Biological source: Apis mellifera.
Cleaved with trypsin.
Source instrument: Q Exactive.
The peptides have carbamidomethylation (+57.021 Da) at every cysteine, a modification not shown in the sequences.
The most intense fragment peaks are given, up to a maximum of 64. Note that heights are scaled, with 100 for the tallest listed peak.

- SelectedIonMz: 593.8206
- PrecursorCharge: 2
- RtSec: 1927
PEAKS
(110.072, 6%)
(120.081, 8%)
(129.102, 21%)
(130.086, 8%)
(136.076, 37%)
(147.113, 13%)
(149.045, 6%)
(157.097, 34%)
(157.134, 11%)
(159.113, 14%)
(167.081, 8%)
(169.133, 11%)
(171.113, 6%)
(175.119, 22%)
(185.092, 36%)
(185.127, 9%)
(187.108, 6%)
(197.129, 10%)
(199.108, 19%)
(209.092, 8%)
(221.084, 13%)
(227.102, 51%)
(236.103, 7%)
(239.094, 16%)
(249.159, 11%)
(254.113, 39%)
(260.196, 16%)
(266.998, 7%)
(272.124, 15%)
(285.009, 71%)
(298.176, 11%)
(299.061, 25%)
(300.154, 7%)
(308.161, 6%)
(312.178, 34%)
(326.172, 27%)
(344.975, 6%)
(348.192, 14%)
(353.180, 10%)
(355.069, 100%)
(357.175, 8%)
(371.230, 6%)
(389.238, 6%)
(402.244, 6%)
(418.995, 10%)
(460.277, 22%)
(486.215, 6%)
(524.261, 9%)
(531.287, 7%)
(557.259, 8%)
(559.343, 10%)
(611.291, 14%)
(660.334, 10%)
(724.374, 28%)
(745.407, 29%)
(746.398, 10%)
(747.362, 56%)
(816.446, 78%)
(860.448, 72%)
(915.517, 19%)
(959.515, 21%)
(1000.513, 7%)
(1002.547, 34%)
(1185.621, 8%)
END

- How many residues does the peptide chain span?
  It contains 12 residues.

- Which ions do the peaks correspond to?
  129.102 y1-H2O; 130.086 y1-NH3; 147.113 y1; 157.097 a2; 167.081 b2-H2O; 185.092 b2; 254.113 b3-H2O; 260.196 y2; 272.124 b3; 300.154 internal EVA; 353.180 b4-H2O; 357.175 internal VAGE; 371.230 y3-H2O; 389.238 y3; 460.277 y4; 559.343 y5; 745.407 y7; 816.446 y8; 915.517 y9; 1002.547 y10

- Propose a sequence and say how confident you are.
  SPSVAGEVAELK (99%)

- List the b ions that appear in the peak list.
  b2 and b3.

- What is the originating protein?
  Microtubule-associated protein futsch (LOC725131, A0A7M7SP15), residues 3799 to 3810.

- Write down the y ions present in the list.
  y1, y2, y3, y4, y5, y7, y8, y9 and y10.

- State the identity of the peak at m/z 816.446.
  m/z: 816.446 | Ion: y8 | Description: the last 8 residues (AGEVAELK), charge 1+